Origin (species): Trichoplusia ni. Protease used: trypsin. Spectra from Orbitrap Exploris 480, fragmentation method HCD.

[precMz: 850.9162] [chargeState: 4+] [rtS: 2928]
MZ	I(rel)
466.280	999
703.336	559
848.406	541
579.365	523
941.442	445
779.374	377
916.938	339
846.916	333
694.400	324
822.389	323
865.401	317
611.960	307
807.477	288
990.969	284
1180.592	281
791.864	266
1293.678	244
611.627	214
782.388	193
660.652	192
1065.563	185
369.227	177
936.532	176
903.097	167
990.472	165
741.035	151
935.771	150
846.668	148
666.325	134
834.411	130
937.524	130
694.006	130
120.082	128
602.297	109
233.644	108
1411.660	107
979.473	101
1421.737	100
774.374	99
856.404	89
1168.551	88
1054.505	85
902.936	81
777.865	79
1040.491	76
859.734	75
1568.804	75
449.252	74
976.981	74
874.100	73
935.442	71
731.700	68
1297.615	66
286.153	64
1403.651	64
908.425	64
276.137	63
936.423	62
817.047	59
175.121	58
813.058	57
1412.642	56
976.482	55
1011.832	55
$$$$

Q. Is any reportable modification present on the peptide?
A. No, nothing to report.

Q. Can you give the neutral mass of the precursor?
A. 3399.636 Da, which is the difference m/z − 1.00728 multiplied by 4.

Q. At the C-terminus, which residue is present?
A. R, arginine.

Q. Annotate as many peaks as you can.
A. 175.121 y1, 369.227 y3, 466.280 y4, 233.644 y4(2+), 579.365 y5, 694.400 y6, 807.477 y7, 936.532 y8, 1065.563 y9, 1180.592 y10, 1293.678 y11, 1421.737 y12, 1568.804 y13, 286.153 b2, 782.388 b8, 791.864 b14(2+), 848.406 b15(2+), 916.938 b16(2+), 611.627 b16(3+), 990.472 b17(2+), 660.652 b17(3+), 1054.505 b18(2+), 703.336 b18(3+), 741.035 b19(3+), 1168.551 b20(2+), 779.374 b20(3+), 822.389 b21(3+), 865.401 b22(3+), 903.097 b23(3+), 1411.660 b24(2+), 941.442 b24(3+), 449.252 y4-17, 908.425 b16-17(2+), 846.668 precursor-17(4+), 276.137 int. FQ, 120.082 immonium F, 611.960 b16(3+) 13C, 846.916 precursor-17(4+) 13C, 990.969 b17(2+) 13C

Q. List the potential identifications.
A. ERAPAAADEEQREELHFQLDEELDLPPPR (0.99)

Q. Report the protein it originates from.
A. La-related protein 1-like (LOC113508673, A0A7E5X2W4), residues 786 to 814.

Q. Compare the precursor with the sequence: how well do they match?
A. From the calculated m/z, 850.9156, an error of +0.8 ppm follows.